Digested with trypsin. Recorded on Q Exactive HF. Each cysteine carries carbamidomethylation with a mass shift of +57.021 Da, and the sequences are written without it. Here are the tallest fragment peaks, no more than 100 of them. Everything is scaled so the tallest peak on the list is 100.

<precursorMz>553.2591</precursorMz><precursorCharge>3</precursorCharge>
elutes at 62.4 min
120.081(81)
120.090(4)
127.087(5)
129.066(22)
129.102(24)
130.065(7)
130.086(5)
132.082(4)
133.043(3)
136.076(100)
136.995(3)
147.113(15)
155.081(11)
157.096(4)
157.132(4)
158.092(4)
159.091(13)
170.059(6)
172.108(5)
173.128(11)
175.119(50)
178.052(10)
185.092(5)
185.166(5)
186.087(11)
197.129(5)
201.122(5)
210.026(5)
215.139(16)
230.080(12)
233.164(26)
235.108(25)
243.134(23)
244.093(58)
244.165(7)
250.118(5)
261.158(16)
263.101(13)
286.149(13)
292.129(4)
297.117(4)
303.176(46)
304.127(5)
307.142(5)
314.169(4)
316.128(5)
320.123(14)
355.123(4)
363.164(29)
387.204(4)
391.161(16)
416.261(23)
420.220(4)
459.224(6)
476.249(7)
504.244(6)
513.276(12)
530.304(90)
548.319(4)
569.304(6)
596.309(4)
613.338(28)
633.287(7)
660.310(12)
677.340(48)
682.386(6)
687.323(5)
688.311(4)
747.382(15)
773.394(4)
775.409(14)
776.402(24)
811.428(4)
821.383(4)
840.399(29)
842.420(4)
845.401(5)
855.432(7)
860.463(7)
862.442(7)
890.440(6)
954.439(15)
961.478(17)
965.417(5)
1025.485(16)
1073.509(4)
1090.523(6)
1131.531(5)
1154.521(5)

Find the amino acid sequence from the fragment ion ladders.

The 3+ precursor at m/z 553.2591 corresponds to a neutral mass of 1656.755 Da.

y ladder as read from the C-terminus, with water plus a proton (19.018) as the base:
y1 175.119: +156.101 = R
y2 303.176: +128.057 = Q
y3 416.261: +113.085 = L/I
y4 530.304: +114.043 = N
y5 677.340: +147.036 = M(+15.99)
y6 840.399: +163.059 = Y
y7 954.439: +114.040 = N
y8 1025.485: +71.046 = A
y9 1154.521: +129.036 = E
Final y -> MH+: 503.24 = an open gap

Series: b; read from: N-terminus; start: a proton (1.007):
b ion 129.066: +128.059 = a gap consistent with Q, or A + G
b ion 244.093: +115.027 = D
b ion 391.161: +147.068 = F
b ion 504.244: +113.083 = L/I
b ion 633.287: +129.043 = E

Sequence with mass gaps: [128.059]DFLEANYM[Oxidation]NLQR. Mass does not tell L from I, so L stands for either.

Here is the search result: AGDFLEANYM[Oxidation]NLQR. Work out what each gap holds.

Gap 128.059 -> AG (128.059)
Total: 1656.757 Da calculated, 1656.755 Da from the precursor.

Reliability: 99%
Fragment annotation:
mz,ion
175.119,y(1) +R
303.176,y(2) +Q
416.261,y(3) +L
530.304,y(4) +N
677.340,y(5) +M[Oxidation]
840.399,y(6) +Y
954.439,y(7) +N
1025.485,y(8) +A
1154.521,y(9) +E
129.066,b(2) +AG
244.093,b(3) +D
391.161,b(4) +F
504.244,b(5) +L
633.287,b(6) +E
158.092,y(1)-17
286.149,y(2)-17
513.276,y(4)-17
613.338,y(5)-64
660.310,y(5)-17
776.402,y(6)-64
961.478,y(8)-64
1090.523,y(9)-64
363.164,a(4)
476.249,a(5)
186.087,internal AN
215.139,internal LE-28
233.164,internal FL-28
235.108,internal DF-28
243.134,internal LE
261.158,internal FL
263.101,internal DF
314.169,internal LEA
320.123,internal GDF
120.081,immonium F
136.076,immonium Y